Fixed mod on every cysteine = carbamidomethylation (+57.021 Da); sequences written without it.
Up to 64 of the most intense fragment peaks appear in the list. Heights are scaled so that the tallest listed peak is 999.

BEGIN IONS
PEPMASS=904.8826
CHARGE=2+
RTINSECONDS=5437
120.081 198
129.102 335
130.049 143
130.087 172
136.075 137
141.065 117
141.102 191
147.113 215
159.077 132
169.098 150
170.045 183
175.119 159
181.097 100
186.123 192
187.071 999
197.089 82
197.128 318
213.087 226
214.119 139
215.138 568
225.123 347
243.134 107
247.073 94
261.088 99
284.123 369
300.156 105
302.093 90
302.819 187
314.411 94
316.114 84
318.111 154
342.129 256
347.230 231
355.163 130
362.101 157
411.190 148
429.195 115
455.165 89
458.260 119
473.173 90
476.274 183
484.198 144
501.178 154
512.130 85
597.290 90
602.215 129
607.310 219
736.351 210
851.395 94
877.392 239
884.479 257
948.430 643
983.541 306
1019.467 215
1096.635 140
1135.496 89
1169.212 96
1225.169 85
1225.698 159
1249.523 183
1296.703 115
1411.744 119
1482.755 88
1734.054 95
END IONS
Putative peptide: ELGEMDDAPDEMESLK - high, 99%
Mods: none
Error: +0.8 ppm
Intensity explained: 45%
Source protein: Lon protease (lon, B4EU55)
Precursor neutral mass: 1807.751 Da
What each peak is: y1-H2O at 129.102 | y1-NH3 at 130.087 | y1 at 147.113 | a2 at 215.138 | b2-H2O at 225.123 | b2 at 243.134 | internal DAP at 284.123 | b3 at 300.156 | internal GEM at 318.111 | internal PDE at 342.129 | y3 at 347.230 | internal MDD at 362.101 | b4-H2O at 411.190 | b4 at 429.195 | y4-H2O at 458.260 | internal PDEM at 473.173 | y4 at 476.274 | internal PDEME at 602.215 | y5 at 607.310 | y6 at 736.351 | y7 at 851.395 | y8 at 948.430 | y9 at 1019.467 | y11 at 1249.523
Likely also present: ETPADAEIVSHQLMLR, charge 2, m/z 905.46; its peaks: y1 at 175.119 | y7 at 884.479 | y8 at 983.541 | y9 at 1096.635 | y11 at 1296.703 | y12 at 1411.744

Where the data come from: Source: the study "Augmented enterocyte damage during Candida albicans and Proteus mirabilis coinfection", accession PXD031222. Species listed for the study: Candida albicans and Proteus mirabilis HI4320. Experimental condition: strain: HI4320; medium: KBM cell culture medium; treatment: none (unconditioned medium); time: 5 h. The proteins were cleaved with trypsin. The peptides were measured on Q Exactive HF.